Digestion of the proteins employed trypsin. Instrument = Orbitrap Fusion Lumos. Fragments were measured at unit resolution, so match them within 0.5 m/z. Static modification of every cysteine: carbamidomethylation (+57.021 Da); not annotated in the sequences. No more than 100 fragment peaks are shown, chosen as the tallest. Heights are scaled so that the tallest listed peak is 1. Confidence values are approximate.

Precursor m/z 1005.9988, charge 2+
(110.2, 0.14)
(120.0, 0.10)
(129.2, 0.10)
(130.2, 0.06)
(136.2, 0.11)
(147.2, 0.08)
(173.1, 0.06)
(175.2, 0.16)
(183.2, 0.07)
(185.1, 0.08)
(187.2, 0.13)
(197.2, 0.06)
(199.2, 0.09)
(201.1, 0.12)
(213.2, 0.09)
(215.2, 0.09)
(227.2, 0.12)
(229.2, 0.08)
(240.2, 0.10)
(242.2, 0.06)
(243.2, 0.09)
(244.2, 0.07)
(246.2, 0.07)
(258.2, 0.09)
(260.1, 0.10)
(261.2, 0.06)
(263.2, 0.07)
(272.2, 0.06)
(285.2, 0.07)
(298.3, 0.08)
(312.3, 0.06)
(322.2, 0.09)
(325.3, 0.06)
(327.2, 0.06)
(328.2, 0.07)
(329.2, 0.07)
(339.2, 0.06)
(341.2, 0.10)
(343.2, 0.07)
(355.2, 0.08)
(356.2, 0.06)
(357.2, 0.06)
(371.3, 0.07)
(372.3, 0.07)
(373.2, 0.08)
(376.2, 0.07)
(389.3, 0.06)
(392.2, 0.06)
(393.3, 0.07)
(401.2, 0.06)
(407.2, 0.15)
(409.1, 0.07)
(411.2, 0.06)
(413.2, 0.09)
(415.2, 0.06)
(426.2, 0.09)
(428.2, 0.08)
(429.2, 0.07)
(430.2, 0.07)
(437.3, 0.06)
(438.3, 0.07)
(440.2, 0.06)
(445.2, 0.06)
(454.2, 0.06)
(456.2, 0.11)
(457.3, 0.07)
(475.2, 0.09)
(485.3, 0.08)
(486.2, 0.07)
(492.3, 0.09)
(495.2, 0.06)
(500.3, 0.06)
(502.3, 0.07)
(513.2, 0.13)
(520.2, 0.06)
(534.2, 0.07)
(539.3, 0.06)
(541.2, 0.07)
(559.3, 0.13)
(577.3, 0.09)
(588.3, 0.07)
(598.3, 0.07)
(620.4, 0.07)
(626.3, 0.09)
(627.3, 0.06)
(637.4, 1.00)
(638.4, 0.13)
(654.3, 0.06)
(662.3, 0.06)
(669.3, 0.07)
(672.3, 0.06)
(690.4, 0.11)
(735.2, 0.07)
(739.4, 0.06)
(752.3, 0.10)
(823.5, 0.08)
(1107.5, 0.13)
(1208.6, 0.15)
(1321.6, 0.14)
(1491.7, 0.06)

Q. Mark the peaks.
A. 175.2 y1 +R, 246.2 y2 +A, 393.3 y3 +F, 637.4 y5 +PF, 752.3 y6 +D, 823.5 y7 +A, 1107.5 y10 +GNL, 1208.6 y11 +T, 1321.6 y12 +L, 1491.7 y14 +GL, 260.1 b3 +SGD, 407.2 b4 +M(ox), 520.2 b5 +L, 577.3 b6 +G, 690.4 b7 +L, 229.2 y2-NH3, 376.2 y3-NH3, 620.4 y5-NH3, 242.2 b3-H2O, 389.3 b4-H2O, 502.3 b5-H2O, 559.3 b6-H2O, 672.3 b7-H2O, 492.3 a5, 662.3 a7, 120.0 immonium F, 638.4 y5 M+1

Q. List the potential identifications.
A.
1) SGDM(ox)LGLLTGNLADPFFAR - 99%

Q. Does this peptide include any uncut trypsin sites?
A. The peptide contains none.

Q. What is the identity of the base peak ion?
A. The ion y5 gives the peak at m/z 637.4; it corresponds to the last 5 residues (PFFAR), charge 1+.

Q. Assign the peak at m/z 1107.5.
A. m/z 1107.5 is labelled y10, which refers to the last 10 residues (GNLADPFFAR), charge 1+.